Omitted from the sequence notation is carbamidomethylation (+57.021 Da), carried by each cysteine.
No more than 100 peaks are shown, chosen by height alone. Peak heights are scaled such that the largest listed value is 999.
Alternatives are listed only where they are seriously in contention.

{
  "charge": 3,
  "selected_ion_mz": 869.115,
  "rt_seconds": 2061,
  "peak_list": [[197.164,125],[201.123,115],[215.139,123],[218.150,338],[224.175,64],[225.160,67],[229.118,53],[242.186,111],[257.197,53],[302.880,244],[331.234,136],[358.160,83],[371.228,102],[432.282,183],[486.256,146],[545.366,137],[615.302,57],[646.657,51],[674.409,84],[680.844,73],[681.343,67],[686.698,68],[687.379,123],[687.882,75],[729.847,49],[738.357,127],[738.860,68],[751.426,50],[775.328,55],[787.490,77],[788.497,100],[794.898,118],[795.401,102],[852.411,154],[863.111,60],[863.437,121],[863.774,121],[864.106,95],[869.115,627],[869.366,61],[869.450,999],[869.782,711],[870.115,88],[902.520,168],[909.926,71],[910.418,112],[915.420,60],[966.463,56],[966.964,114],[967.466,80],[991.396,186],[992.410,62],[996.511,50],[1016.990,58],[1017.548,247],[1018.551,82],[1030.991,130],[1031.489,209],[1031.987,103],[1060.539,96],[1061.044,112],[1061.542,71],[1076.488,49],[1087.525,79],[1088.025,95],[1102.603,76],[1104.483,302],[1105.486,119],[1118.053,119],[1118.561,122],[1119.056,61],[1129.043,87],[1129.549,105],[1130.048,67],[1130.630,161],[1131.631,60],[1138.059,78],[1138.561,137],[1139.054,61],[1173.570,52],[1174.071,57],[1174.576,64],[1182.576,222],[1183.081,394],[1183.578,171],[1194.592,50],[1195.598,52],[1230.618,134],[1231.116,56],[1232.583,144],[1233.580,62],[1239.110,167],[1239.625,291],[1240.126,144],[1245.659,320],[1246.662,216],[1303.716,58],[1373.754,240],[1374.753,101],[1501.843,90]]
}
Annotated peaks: y2 (218.150); y3 (331.234); y4 (432.282); y5 (545.366); y6 (674.409); y7 (787.490); y8 (902.520); y9 (1017.548); y10 (1130.630); y11 (1245.659); y12 (1373.754); y12(2+) (687.379); y13 (1501.843); y13(2+) (751.426); y18(2+) (1060.539); y19(2+) (1118.053); y20(2+) (1182.576); y21(2+) (1239.110); b2 (242.186); b3 (371.228); b4 (486.256); b5 (615.302); b6 (775.328); b8 (991.396); b9 (1104.483); b10 (1232.583); b11(2+) (680.844); b12(2+) (738.357); b13(2+) (794.898); b14(2+) (852.411); b15(2+) (909.926); b16(2+) (966.463); b17(2+) (1030.991); b18(2+) (1087.525); b19(2+) (1138.059); b20(2+) (1194.592); y2-17 (201.123); y20-18(2+) (1173.570); y21-17(2+) (1230.618); b2-18 (224.175); b2-17 (225.160); b12-17(2+) (729.847); b19-18(2+) (1129.043); a9 (1076.488); precursor-18(3+) (863.111); precursor-17(3+) (863.437); precursor(3+) (869.115); internal LT (215.139); internal DI (229.118); internal KK (257.197); internal LED (358.160); b11(2+) iso1 (681.343); y12(2+) iso1 (687.882); b12(2+) iso1 (738.860); b13(2+) iso1 (795.401); precursor-17(3+) iso1 (863.774); precursor-17(3+) iso2 (864.106); precursor(3+) iso1 (869.450); precursor(3+) iso2 (869.782); precursor(3+) iso3 (870.115); b16(2+) iso1 (966.964); b16(2+) iso2 (967.466); y9 iso1 (1018.551); b17(2+) iso1 (1031.489); b17(2+) iso2 (1031.987); y18(2+) iso1 (1061.044); y18(2+) iso2 (1061.542); b18(2+) iso1 (1088.025); b9 iso1 (1105.486); y19(2+) iso1 (1118.561); y19(2+) iso2 (1119.056); b19-18(2+) iso1 (1129.549); b19-18(2+) iso2 (1130.048); y10 iso1 (1131.631); b19(2+) iso1 (1138.561); b19(2+) iso2 (1139.054); y20-18(2+) iso1 (1174.071); y20-18(2+) iso2 (1174.576); y20(2+) iso1 (1183.081); y20(2+) iso2 (1183.578); y21-17(2+) iso1 (1231.116); b10 iso1 (1233.580); y11 iso1 (1246.662); y12 iso1 (1374.753)
Peptide call: KLEDECSELKKDIDDLELTLAK
Match probability: 0.99
PTMs: only the fixed ones; Elemental formula: C111H189N27O42S; Calculated monoisotopic mass: 2604.3204 Da; Bonds covered: 19 of 21; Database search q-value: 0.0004; Observed mass: 2604.323 Da; Residues the ladder does not order: S7-E8, A21-K22

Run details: Taxon: Mus musculus. Experimental condition: treatment: IgG control pull-down. The digesting enzyme was trypsin. Data were collected with HCD fragmentation on Q Exactive.